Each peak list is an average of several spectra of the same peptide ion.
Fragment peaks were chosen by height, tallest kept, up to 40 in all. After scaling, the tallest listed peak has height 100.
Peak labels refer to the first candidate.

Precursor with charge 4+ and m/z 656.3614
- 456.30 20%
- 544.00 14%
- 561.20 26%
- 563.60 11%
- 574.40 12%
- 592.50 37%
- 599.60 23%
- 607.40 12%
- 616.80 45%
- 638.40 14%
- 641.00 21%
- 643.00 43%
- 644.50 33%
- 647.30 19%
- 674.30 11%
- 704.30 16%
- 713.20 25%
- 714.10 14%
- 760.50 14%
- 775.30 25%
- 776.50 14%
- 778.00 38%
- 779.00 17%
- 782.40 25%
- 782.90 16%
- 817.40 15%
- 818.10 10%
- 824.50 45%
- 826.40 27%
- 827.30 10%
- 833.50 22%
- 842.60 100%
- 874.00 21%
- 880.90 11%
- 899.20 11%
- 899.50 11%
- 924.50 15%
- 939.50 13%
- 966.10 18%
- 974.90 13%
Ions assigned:
  561.20 y5
  674.30 y6
  775.30 y7
  592.50 y11 2+
  778.00 y14 2+
  842.60 y15 2+
  899.20 y16 2+
  826.40 b8
  939.50 b9
  817.40 b15 2+
  874.00 b16 2+
  924.50 b17 2+
  616.80 b17 3+
  974.90 b18 2+
  713.20 b7 or y13 2+
  827.30 b8 iso1
Potential peptides:
* LKAGEVDLLEEELGHLTTLTDVVK: almost certain, 99%
Mods: none
Calculated mass: 2621.4164 Da
Explained intensity: 49%
Source protein: Chemotaxis protein CheA (cheA, P07363)
Residues the ladder does not order: L1-L8, E11-L13, G14-H15, T20-K24

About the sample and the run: The sample originates from Escherichia coli. Acquired with CID fragmentation. Fragments were measured at unit resolution, so match them within 0.5 m/z.